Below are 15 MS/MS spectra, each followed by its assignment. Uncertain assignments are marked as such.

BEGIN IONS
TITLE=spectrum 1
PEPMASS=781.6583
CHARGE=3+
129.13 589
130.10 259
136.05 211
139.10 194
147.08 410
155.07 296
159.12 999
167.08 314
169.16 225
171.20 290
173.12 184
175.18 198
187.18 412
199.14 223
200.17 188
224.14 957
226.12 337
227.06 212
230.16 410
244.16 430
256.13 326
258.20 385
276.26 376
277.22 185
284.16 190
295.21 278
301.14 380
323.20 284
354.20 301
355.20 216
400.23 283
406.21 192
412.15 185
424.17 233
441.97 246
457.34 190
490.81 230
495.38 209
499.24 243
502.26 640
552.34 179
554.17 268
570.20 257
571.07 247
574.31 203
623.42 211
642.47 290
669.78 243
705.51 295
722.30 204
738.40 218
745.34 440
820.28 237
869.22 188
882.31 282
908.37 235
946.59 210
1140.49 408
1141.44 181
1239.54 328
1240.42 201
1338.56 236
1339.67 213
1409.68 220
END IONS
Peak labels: 129.13 is y1-H2O; 147.08 is y1; 159.12 is a2; 169.16 is b2-H2O; 187.18 is b2; 226.12 is b4^2; 256.13 is b3-H3PO4; 258.20 is y2-H2O; 276.26 is y2; 354.20 is b3; 441.97 is y8-H3PO4^2; 490.81 is y8^2; 502.26 is y4; 705.51 is y13-H3PO4^2; 722.30 is y6-H2O; 738.40 is b8-H3PO4; 745.34 is y7-H3PO4; 946.59 is y18-H3PO4^2; 1140.49 is y10-H3PO4; 1141.44 is y10-H3PO4 M+1; 1239.54 is y11-H3PO4; 1240.42 is y11-H3PO4 M+1; 1409.68 is y13-H3PO4
Potential peptides:
  SVS[Phospho]PGVTQAVVEEHCAS[Phospho]PEEK - 0.95
Explained intensity: 43%
Precursor neutral mass: 2341.953 Da
Order not shown by the fragments: S1-V2, G5-E13, H14-S17, P18-E19

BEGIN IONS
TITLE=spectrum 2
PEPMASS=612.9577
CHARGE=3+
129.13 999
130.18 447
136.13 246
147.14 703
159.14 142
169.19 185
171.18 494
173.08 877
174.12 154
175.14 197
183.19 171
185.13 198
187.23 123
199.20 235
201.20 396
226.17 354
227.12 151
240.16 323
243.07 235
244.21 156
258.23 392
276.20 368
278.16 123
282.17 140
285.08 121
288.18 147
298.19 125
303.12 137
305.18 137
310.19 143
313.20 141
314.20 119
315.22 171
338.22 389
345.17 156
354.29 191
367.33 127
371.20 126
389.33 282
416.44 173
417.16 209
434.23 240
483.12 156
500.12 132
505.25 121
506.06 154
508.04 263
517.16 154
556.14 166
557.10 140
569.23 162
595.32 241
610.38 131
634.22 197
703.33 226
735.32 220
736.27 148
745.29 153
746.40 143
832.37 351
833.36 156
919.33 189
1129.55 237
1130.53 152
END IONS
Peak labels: 129.13 is y1-H2O; 147.14 is y1; 173.08 is a2; 201.20 is b2; 282.17 is y5^2; 288.18 is b3; 305.18 is y3; 417.16 is y4-NH3 or y8^2; 434.23 is y4; 500.12 is b5 or y9^2; 610.38 is b6-H2O; 634.22 is y6; 735.32 is y7; 832.37 is y8; 833.36 is y8 M+1
Potential peptides:
  SLSDPKPLS[Phospho]PTAEESAK - 0.45
  SLS[Phospho]DPKPLSPTAEESAK - 0.40
  S[Phospho]LSDPKPLSPTAEESAK - 0.15
Too few site-determining ions to place the modification firmly.
Precursor neutral mass: 1835.851 Da

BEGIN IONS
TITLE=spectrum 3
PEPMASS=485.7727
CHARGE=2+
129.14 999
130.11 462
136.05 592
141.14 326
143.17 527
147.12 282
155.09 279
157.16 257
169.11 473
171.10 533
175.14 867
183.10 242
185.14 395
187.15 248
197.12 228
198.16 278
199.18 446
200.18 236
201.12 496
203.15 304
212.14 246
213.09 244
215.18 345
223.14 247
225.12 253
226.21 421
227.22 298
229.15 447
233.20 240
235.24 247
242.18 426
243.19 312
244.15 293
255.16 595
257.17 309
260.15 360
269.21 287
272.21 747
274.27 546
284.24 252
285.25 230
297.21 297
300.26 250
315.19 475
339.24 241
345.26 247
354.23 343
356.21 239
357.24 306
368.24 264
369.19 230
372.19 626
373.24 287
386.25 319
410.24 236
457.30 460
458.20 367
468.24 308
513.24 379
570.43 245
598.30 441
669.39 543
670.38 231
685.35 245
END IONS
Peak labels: 129.14 is b2; 147.12 is y1; 242.18 is y2-H2O; 260.15 is y2; 300.26 is y5^2; 372.19 is b3; 598.30 is b5
Potential peptides:
  AGY[Phospho]LLLLK - 0.99
Explained intensity: 14%
Precursor neutral mass: 969.531 Da
Order not shown by the fragments: A1-G2

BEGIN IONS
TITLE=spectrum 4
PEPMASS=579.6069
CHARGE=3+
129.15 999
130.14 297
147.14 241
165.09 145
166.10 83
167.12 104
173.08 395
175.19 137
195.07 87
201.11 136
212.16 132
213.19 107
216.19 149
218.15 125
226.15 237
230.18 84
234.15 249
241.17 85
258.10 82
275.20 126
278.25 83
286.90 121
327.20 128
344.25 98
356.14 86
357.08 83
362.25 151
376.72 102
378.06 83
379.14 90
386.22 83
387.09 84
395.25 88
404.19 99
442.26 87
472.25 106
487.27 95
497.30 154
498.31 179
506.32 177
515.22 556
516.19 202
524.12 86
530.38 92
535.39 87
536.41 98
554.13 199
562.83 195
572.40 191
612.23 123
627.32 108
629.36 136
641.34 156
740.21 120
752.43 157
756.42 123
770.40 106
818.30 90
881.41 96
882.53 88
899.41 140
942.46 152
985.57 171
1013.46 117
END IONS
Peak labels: 129.15 is y1-H2O; 147.14 is y1; 165.09 is b3^2; 216.19 is y2-H2O; 234.15 is y2; 258.10 is b5^2; 286.90 is y5^2; 344.25 is y3-H2O; 362.25 is y3; 386.22 is b4; 487.27 is a5; 515.22 is b5; 516.19 is b5 M+1; 572.40 is y5; 612.23 is b6 or y10^2; 627.32 is y11-H3PO4^2; 641.34 is y6-H3PO4; 752.43 is b13^2; 770.40 is y7-H3PO4
Potential peptides:
  KAEGEPQEES[Phospho]PLKSK - 0.99
Explained intensity: 41%
Precursor neutral mass: 1735.799 Da
Order not shown by the fragments: K1-E3, P6-S10, P11-L12

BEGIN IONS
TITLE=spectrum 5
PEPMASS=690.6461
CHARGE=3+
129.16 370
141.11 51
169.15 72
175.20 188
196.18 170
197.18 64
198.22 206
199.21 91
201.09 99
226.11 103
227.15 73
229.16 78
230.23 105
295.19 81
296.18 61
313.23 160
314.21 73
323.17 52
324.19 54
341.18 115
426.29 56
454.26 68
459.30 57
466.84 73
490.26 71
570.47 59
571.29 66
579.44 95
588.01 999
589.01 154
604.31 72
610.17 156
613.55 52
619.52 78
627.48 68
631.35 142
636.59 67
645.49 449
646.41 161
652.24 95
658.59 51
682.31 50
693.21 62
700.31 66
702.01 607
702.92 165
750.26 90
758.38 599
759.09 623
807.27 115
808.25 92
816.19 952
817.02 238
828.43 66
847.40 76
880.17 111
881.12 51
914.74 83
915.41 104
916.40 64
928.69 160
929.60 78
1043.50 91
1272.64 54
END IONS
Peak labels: 175.20 is y1; 229.16 is b5-H3PO4^2; 230.23 is y3^2; 313.23 is y2-H2O; 459.30 is y3; 466.84 is y7^2; 571.29 is y4-NH3; 588.01 is y9^2; 604.31 is b11-H2O^2; 613.55 is b11^2; 645.49 is y10^2; 700.31 is y5-NH3; 702.01 is y11^2; 758.38 is y12^2; 816.19 is y13^2; 828.43 is y6-NH3; 880.17 is y14^2; 914.74 is y15-H3PO4^2; 915.41 is y7-NH3; 916.40 is y7-NH3 M+1; 1043.50 is y8-NH3; 1272.64 is y10-NH3
Potential peptides:
  GSS[Phospho]KDLLDNQSQEEQRR - 0.55
  GS[Phospho]SKDLLDNQSQEEQRR - 0.45
Too few site-determining ions to place the modification firmly.
Precursor neutral mass: 2068.916 Da

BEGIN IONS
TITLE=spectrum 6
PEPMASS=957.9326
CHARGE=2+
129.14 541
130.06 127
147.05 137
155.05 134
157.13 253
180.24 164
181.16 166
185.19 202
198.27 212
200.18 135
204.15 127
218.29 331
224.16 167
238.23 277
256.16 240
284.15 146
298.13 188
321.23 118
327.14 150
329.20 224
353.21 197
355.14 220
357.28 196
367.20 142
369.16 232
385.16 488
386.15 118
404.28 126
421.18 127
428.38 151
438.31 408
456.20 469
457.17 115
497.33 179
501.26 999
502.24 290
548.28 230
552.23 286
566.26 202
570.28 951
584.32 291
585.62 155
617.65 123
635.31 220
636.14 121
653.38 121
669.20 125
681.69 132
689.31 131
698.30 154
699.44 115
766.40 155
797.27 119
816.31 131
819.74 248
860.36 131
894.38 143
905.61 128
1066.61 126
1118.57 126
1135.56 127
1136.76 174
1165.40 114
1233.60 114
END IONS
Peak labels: 129.14 is y1-H2O; 147.05 is y1; 157.13 is a2; 185.19 is b2; 200.18 is y2-H2O; 218.29 is y2; 256.16 is b3; 329.20 is y3-H2O; 357.28 is a4; 367.20 is b4-H2O; 385.16 is b4; 386.15 is b4 M+1; 404.28 is y4; 438.31 is b5-H2O; 456.20 is b5; 457.17 is b5 M+1; 501.26 is y5; 502.24 is y5 M+1; 566.26 is b6-H2O; 570.28 is y6-H3PO4; 584.32 is b6; 653.38 is b7-H3PO4; 698.30 is y7-H3PO4; 1066.61 is y11-H3PO4; 1233.60 is y12-H3PO4
Potential peptides:
  SPAEAKS[Phospho]PATVKS[Phospho]PGEAK - 0.98
Explained intensity: 54%
Precursor neutral mass: 1913.851 Da
Order not shown by the fragments: S1-P2, S7-S13, G15-E16

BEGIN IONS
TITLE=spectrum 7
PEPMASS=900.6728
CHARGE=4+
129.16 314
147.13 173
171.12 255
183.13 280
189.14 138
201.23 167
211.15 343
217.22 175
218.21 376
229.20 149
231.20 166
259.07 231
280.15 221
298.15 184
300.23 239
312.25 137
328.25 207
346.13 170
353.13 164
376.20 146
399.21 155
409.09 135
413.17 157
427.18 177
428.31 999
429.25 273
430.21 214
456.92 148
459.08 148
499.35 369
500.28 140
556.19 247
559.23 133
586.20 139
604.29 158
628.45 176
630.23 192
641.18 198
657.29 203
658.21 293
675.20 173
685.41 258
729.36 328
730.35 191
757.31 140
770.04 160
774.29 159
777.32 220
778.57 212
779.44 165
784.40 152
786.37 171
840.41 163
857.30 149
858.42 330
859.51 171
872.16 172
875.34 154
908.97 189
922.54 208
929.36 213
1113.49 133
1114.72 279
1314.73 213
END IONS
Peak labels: 129.16 is y1-H2O; 147.13 is y1; 171.12 is b2; 218.21 is y2; 300.23 is b3; 428.31 is y4; 499.35 is y5; 500.28 is y5 M+1; 628.45 is y6; 657.29 is b6-H2O; 729.36 is y7; 730.35 is y7 M+1; 774.29 is b7; 858.42 is y8; 859.51 is y8 M+1; 875.34 is b8; 922.54 is y18-H3PO4^2; 929.36 is y9; 1113.49 is y11; 1314.73 is y24^2
Potential peptides:
  VAEFNNVTPLSEEEVTSVKDMS[Phospho]PSAETEAPLAK - 0.90
  VAEFNNVTPLSEEEVTS[Phospho]VKDMSPSAETEAPLAK - 0.05
Too few site-determining ions to place the modification firmly.
Explained intensity: 39%
Precursor neutral mass: 3598.662 Da
Order not shown by the fragments: V1-A2, F4-V7, L10-S22, P23-S24, P30-L31

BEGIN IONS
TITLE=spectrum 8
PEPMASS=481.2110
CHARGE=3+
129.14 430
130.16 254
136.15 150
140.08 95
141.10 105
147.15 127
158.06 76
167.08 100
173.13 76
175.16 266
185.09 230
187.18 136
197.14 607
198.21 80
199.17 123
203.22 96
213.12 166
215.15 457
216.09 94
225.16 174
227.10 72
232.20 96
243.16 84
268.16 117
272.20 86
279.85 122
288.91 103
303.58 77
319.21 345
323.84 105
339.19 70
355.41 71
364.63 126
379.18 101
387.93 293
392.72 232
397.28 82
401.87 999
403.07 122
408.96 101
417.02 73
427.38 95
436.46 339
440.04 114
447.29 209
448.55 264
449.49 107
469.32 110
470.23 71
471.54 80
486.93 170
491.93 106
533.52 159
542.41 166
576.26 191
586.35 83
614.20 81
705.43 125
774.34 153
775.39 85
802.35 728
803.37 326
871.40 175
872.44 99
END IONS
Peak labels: 158.06 is y1-NH3; 175.16 is y1; 215.15 is a2; 225.16 is b2-H2O; 232.20 is y2; 243.16 is b2; 288.91 is y5^2; 319.21 is y3; 387.93 is y7-H3PO4^2; 436.46 is y8-H3PO4^2 or y7^2; 447.29 is y4; 486.93 is y9-H3PO4^2; 576.26 is y5; 705.43 is y6
Potential peptides:
  ELETPS[Phospho]EEKSGR - 0.95
Explained intensity: 26%
Precursor neutral mass: 1440.611 Da
Order not shown by the fragments: E1-L2, E3-S6

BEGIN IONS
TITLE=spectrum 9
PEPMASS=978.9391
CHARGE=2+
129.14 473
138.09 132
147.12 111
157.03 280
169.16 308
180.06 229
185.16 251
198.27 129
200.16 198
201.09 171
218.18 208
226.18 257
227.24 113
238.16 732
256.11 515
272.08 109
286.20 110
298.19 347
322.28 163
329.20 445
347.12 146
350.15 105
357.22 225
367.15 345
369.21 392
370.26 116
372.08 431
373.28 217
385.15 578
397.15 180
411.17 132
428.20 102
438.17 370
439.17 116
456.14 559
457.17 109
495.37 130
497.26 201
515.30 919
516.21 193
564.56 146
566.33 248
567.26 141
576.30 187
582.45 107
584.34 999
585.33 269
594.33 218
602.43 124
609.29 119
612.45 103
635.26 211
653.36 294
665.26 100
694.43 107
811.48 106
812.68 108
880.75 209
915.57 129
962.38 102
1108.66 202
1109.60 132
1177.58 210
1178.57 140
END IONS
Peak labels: 129.14 is y1-H2O; 147.12 is y1; 157.03 is a2; 185.16 is b2; 200.16 is y2-H2O; 218.18 is y2; 238.16 is b3-H2O; 256.11 is b3; 329.20 is y3-H2O; 347.12 is y3; 357.22 is a4; 367.15 is b4-H2O; 385.15 is b4; 411.17 is b9-H3PO4^2; 428.20 is a5; 438.17 is b5-H2O; 439.17 is b5-H2O M+1; 456.14 is b5; 457.17 is b5 M+1; 497.26 is y5-H2O; 515.30 is y5; 516.21 is y5 M+1; 566.33 is b6-H2O; 584.34 is b6; 585.33 is b6 M+1; 653.36 is b7-H3PO4; 665.26 is y6-NH3; 811.48 is y8-H3PO4; 1108.66 is y11-H3PO4; 1177.58 is b12-H3PO4; 1178.57 is b12-H3PO4 M+1
Potential peptides:
  SPAEAKS[Phospho]PAEVKS[Phospho]PAEAK - 0.99
Explained intensity: 63%
Precursor neutral mass: 1955.864 Da
Order not shown by the fragments: S1-P2, S7-S13, P14-A15

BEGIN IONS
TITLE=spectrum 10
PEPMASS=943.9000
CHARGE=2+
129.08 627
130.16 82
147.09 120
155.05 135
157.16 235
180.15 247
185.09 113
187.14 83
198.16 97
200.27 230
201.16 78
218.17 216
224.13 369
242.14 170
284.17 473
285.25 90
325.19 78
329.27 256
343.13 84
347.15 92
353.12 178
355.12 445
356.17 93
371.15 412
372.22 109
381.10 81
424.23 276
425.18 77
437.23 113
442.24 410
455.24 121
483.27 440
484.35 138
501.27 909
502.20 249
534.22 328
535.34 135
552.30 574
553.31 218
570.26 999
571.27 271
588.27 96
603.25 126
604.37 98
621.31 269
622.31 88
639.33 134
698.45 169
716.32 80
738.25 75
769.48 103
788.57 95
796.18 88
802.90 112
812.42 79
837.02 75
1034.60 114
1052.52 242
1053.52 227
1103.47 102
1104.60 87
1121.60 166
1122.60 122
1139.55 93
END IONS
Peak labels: 129.08 is y1-H2O; 147.09 is y1; 157.16 is a2; 185.09 is b2; 218.17 is y2; 224.13 is b3-H2O; 242.14 is b3; 343.13 is a4; 347.15 is y3; 353.12 is b4-H2O; 371.15 is b4; 372.22 is b4 M+1; 424.23 is b5-H2O; 442.24 is b5; 483.27 is y5-H2O; 484.35 is y5-H2O M+1; 501.27 is y5; 502.20 is y5 M+1; 552.30 is b6-H2O; 570.26 is b6; 571.27 is b6 M+1; 639.33 is b7-H3PO4; 698.45 is y7-H3PO4; 769.48 is y8-H3PO4; 802.90 is y16-H3PO4^2; 1052.52 is y11-H3PO4; 1053.52 is y10; 1121.60 is b12-H3PO4; 1122.60 is b12-H3PO4 M+1
Potential peptides:
  SPGEAKS[Phospho]PGEAKS[Phospho]PGEAK - 0.98
Explained intensity: 62%
Precursor neutral mass: 1885.785 Da
Order not shown by the fragments: S1-P2, S7-P8, G9-S13, P14-G15

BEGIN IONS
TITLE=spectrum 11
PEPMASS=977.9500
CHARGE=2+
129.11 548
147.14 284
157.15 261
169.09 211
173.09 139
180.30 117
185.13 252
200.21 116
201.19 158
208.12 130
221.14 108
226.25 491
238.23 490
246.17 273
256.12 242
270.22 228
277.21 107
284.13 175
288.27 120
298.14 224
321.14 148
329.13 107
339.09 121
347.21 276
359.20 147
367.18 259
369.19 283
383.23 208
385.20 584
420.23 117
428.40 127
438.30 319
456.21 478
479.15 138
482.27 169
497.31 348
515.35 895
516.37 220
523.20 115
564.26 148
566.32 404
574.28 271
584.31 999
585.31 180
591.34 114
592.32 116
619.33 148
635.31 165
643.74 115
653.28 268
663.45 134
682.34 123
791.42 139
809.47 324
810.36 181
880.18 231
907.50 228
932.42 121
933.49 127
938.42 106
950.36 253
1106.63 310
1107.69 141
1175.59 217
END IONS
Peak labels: 129.11 is y1-H2O; 147.14 is y1; 157.15 is a2; 185.13 is b2; 246.17 is y2; 256.12 is b3; 347.21 is y3; 367.18 is b4-H2O; 385.20 is b4; 438.30 is b5-H2O; 456.21 is b5; 497.31 is y5-H2O; 515.35 is y5; 516.37 is y5 M+1; 566.32 is b6-H2O; 584.31 is b6; 585.31 is b6 M+1; 653.28 is b7-H3PO4; 682.34 is y6; 809.47 is y8-H3PO4; 907.50 is y8; 1106.63 is y11-H3PO4; 1175.59 is b12-H3PO4
Potential peptides:
  SPAEAKS[Phospho]PAEPKS[Phospho]PATVK - 0.98
Explained intensity: 54%
Precursor neutral mass: 1953.885 Da
Order not shown by the fragments: S1-P2, S7-E10, P11-K12, P14-A15

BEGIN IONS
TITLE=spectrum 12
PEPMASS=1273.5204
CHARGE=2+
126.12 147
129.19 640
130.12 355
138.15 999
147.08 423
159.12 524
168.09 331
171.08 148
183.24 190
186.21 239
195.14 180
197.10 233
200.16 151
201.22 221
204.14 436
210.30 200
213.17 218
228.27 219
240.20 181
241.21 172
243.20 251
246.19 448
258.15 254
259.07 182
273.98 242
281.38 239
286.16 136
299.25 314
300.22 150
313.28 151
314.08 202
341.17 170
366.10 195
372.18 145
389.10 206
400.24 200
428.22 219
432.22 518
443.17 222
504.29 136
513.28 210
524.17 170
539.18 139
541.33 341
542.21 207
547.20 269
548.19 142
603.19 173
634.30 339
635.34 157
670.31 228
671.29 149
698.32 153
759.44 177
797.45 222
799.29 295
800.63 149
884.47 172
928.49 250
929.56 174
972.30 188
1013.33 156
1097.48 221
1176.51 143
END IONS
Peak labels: 147.08 is y1; 159.12 is imm. W; 200.16 is a2; 246.19 is y2; 299.25 is b3; 400.24 is a4; 428.22 is b4; 432.22 is y3; 513.28 is a5; 541.33 is b5; 547.20 is y4; 634.30 is y5; 635.34 is y5 M+1; 670.31 is b6; 797.45 is y6; 799.29 is b7; 884.47 is y7; 928.49 is b8; 929.56 is b8 M+1; 1097.48 is y10-H3PO4
Potential peptides:
  KVAELEEEQS[Phospho]QGSS[Phospho]SYSDWVK - 0.45
  KVAELEEEQS[Phospho]QGS[Phospho]SSYSDWVK - 0.30
  KVAELEEEQS[Phospho]QGSSS[Phospho]YSDWVK - 0.10
  KVAELEEEQSQGS[Phospho]S[Phospho]SYSDWVK - 0.10
Too few site-determining ions to place the modification firmly.
Precursor neutral mass: 2545.026 Da

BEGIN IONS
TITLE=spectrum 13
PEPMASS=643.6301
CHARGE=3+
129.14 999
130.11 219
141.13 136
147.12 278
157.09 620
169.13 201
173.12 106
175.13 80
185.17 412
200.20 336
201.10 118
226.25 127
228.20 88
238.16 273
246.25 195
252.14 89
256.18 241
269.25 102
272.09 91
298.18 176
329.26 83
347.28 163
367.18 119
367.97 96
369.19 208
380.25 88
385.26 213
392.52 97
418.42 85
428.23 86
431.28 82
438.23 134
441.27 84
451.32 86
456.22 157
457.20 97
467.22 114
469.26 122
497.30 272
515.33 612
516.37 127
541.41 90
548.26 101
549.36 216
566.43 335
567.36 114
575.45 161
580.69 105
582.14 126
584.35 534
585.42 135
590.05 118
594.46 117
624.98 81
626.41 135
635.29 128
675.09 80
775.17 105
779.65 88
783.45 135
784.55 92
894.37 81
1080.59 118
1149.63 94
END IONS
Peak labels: 129.14 is y1-H2O; 147.12 is y1; 157.09 is a2; 185.17 is b2; 228.20 is a3 or y2-H2O; 238.16 is b3-H2O; 246.25 is y2; 256.18 is b3; 329.26 is y3-H2O; 347.28 is y3; 367.18 is b4-H2O; 385.26 is b4; 418.42 is y4; 428.23 is a5; 438.23 is b5-H2O; 441.27 is y8^2; 451.32 is b9-H2O^2; 456.22 is b5; 515.33 is y5; 516.37 is y5 M+1; 541.41 is y10^2; 566.43 is b6-H2O; 575.45 is b12-H3PO4^2; 584.35 is b6 or y6-H3PO4; 590.05 is y11^2; 1149.63 is b12-H3PO4
Potential peptides:
  SPAEAKS[Phospho]PAEAKS[Phospho]PATVK - 0.95
Explained intensity: 57%
Precursor neutral mass: 1927.868 Da
Order not shown by the fragments: S1-P2, K6-S7, A9-E10, A11-S13

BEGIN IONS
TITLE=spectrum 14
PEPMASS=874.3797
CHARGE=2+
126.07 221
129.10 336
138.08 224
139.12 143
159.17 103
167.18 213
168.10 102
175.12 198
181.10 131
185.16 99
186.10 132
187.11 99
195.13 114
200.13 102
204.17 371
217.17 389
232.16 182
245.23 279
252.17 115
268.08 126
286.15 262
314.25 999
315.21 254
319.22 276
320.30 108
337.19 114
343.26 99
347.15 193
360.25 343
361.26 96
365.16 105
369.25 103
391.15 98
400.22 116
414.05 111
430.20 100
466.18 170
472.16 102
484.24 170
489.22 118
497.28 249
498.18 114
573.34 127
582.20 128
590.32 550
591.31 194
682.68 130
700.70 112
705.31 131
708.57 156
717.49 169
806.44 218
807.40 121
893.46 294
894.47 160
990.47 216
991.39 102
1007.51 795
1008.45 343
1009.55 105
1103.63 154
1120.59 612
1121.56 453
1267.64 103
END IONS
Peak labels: 175.12 is y1; 217.17 is b2; 232.16 is y2; 286.15 is b3-H3PO4; 343.26 is y3-NH3; 360.25 is y3; 361.26 is y3 M+1; 489.22 is y4; 573.34 is y5-NH3; 590.32 is y5; 591.31 is y5 M+1; 705.31 is y6; 717.49 is y13-H3PO4^2; 806.44 is y7; 807.40 is y7 M+1; 893.46 is y8; 894.47 is y8 M+1; 990.47 is y9-NH3; 991.39 is y9-NH3 M+1; 1007.51 is y9; 1008.45 is y9 M+1; 1120.59 is y10; 1121.56 is y10 M+1; 1267.64 is y11
Potential peptides:
  ESS[Phospho]PFINSTDTEKGR - 0.98
Explained intensity: 47%
Precursor neutral mass: 1746.745 Da
Order not shown by the fragments: E1-S2, S3-P4

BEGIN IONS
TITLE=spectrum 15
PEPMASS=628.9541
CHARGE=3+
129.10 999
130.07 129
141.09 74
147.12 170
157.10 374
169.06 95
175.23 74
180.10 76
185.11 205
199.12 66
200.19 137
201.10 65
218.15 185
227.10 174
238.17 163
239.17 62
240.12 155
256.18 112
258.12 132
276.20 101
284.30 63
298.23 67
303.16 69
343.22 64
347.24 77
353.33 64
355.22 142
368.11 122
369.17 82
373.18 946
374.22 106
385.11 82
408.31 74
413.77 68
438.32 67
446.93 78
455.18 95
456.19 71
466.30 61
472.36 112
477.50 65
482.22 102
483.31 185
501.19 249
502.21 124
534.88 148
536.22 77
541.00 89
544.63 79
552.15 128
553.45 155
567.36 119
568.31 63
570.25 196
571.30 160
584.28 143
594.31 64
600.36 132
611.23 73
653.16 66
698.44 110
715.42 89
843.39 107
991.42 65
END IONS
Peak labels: 129.10 is y1-H2O; 147.12 is y1; 157.10 is a2; 185.11 is b2; 200.19 is y2-H2O; 218.15 is y2; 238.17 is b3-H2O; 256.18 is b3; 347.24 is y3; 385.11 is b4; 446.93 is b10-H3PO4^2; 501.19 is y5; 536.22 is b11-H2O^2; 570.25 is y6-H3PO4; 584.28 is b6; 600.36 is b12-H2O^2 or y17^3; 698.44 is y7-H3PO4; 715.42 is y13^2; 991.42 is b11-H3PO4
Potential peptides:
  SPAEAKS[Phospho]PAAVKS[Phospho]PGEAK - 0.99
Explained intensity: 41%
Precursor neutral mass: 1883.840 Da
Order not shown by the fragments: S1-P2, S7-S13, P14-G15

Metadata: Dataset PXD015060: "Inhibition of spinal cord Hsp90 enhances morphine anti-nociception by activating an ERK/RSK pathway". Biological source: Mus musculus. The study asks how inhibiting Hsp90 in the spinal cord changes mu-opioid receptor signaling and morphine pain relief in mice. For proteomics, spinal cord lysates from mice treated intrathecally with the Hsp90 inhibitor 17-AAG or with vehicle (3 mice each) were compared by label-free quantitative proteomics. Acquired on Orbitrap Fusion Lumos. MS2 resolution: low (0.5 m/z tolerance).